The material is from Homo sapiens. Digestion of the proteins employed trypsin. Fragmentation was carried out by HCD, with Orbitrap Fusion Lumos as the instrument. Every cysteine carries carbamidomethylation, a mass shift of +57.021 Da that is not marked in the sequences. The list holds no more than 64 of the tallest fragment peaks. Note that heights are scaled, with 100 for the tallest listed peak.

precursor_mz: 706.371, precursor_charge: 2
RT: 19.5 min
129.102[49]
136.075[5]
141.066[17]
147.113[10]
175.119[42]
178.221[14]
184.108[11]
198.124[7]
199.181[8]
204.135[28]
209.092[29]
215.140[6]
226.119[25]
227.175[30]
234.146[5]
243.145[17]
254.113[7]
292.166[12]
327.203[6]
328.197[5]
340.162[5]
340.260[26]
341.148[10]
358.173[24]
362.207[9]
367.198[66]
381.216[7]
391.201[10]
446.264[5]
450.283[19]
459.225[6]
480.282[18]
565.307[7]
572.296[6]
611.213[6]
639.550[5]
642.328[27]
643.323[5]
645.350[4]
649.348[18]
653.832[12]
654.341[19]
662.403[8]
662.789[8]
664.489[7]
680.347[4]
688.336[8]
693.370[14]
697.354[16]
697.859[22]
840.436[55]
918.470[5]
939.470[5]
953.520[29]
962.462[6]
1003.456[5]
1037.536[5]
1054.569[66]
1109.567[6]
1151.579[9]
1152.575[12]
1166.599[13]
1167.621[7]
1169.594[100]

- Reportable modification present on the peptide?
  No, none.

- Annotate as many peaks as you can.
  175.119 is y1 +R, 450.283 is y3 +FK, 565.307 is y4 +D, 693.370 is y5 +Q, 840.436 is y6 +F, 953.520 is y7 +L, 1054.569 is y8 +T, 1169.594 is y9 +D, 649.348 is y10++ +K, 243.145 is b2 +NK, 358.173 is b3 +D, 459.225 is b4 +T, 962.462 is b8, 1037.536 is y8-NH3, 1151.579 is y9-H2O, 1152.575 is y9-NH3, 226.119 is b2-NH3, 340.162 is b3-H2O, 341.148 is b3-NH3, 697.859 is prec-NH3++, 215.140 is internal TL, 362.207 is internal TLF, 391.201 is internal DFK

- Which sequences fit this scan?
  NKDTLFQDFKR
Estimated confidence: confident, 99%
Other candidates: none

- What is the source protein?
  Unconventional myosin-Id (MYO1D, O94832), residues 523 to 533.

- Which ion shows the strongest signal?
  Ion: y9. m/z: 1169.594. Corresponds to the last 9 residues (DTLFQDFKR), charge 1+.

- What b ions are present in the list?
  b2, b3, b4 and b8.